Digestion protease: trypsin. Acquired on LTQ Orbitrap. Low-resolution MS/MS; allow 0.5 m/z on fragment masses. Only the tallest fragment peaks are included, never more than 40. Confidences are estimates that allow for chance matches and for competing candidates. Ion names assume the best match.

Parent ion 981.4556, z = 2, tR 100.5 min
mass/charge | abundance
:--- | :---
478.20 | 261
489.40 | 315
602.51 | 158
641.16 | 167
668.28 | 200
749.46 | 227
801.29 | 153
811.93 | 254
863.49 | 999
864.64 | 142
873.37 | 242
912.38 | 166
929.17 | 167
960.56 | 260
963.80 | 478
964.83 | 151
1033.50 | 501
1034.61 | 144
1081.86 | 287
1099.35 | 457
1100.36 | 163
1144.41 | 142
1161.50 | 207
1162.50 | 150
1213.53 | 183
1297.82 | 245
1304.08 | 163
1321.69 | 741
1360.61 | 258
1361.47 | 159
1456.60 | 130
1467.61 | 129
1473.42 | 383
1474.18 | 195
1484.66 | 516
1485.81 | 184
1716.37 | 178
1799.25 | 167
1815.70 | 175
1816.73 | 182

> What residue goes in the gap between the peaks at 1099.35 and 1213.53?
Observed difference: 114.18. Matching residue: asparagine (N). Residue mass: 114.04.

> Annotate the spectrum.
489.40 = y4, 602.51 = y5, 749.46 = y6, 863.49 = y7, 1033.50 = y9, 1161.50 = y10, 1321.69 = y11, 1484.66 = y12, 873.37 = y14²⁺, 478.20 = b4, 641.16 = b5, 801.29 = b6, 929.17 = b7, 1099.35 = b9, 1213.53 = b10, 1360.61 = b11, 1473.42 = b12, 1815.70 = b15, 1467.61 = y12-NH3, 912.38 = b7-NH3, 1456.60 = b12-NH3, 864.64 = y7 isotope, 1034.61 = y9 isotope, 1100.36 = b9 isotope, 1162.50 = y10 isotope, 1361.47 = b11 isotope, 1485.81 = y12 isotope, 1816.73 = b15 isotope

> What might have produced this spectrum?
DTNFYC[+57.0215]QGINFINEVK (99%)

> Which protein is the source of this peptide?
Serine/threonine-protein phosphatase 2A activator 1 (RRD1, P40454), residues 244 to 259.

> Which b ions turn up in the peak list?
b4, b5, b6, b7, b9, b10, b11, b12 and b15.

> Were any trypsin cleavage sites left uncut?
It has none.

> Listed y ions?
y4, y5, y6, y7, y9, y10, y11, y12 and y14.